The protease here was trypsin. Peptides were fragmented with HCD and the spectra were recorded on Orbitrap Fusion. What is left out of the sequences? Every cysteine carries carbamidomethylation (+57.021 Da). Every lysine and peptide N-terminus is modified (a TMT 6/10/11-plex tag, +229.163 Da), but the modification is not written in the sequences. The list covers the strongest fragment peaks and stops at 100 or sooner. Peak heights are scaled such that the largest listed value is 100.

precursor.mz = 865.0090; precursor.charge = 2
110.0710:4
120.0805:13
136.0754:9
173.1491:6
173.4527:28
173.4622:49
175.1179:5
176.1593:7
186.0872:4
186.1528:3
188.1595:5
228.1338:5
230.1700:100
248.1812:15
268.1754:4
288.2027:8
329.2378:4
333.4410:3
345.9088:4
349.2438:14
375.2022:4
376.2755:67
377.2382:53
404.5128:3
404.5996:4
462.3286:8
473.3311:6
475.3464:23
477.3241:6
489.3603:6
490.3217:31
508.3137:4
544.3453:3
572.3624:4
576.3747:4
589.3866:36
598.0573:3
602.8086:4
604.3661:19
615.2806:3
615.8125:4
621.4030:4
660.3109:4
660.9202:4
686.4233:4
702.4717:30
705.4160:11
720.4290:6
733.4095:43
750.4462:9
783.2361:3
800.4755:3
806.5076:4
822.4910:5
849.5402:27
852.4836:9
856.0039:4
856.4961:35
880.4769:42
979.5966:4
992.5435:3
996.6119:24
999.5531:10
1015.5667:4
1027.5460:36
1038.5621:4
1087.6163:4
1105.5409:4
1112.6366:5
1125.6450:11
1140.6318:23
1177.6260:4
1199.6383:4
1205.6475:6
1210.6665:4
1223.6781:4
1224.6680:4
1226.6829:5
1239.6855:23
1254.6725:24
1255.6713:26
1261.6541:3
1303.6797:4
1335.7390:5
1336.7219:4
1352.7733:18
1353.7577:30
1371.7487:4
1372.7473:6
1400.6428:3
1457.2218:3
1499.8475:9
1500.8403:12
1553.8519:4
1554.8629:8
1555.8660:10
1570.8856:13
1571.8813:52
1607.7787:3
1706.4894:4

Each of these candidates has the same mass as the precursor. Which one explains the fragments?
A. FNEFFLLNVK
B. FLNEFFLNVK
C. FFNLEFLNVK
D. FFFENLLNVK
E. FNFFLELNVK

FLNEFFLNVK, candidate B.

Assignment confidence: 99%
Assigned peaks: 376.28 y1; 475.35 y2; 589.39 y3; 702.47 y4; 849.54 y5; 996.61 y6; 1125.65 y7; 1239.69 y8; 1352.77 y9; 377.24 b1; 490.32 b2; 604.37 b3; 733.41 b4; 880.48 b5; 1027.55 b6; 1140.63 b7; 1254.67 b8; 572.36 y3-NH3; 1335.74 b9-H2O; 1336.72 b9-NH3; 349.24 a1; 462.33 a2; 576.37 a3; 705.42 a4; 852.48 a5; 999.55 a6; 1112.64 a7; 1226.68 a8; 856.00 precursor-H2O++; 856.50 precursor-NH3++; 228.13 internal LN; 375.20 internal FLN; 120.08 F immonium; 230.17 intact tag; 1255.67 b8 isotope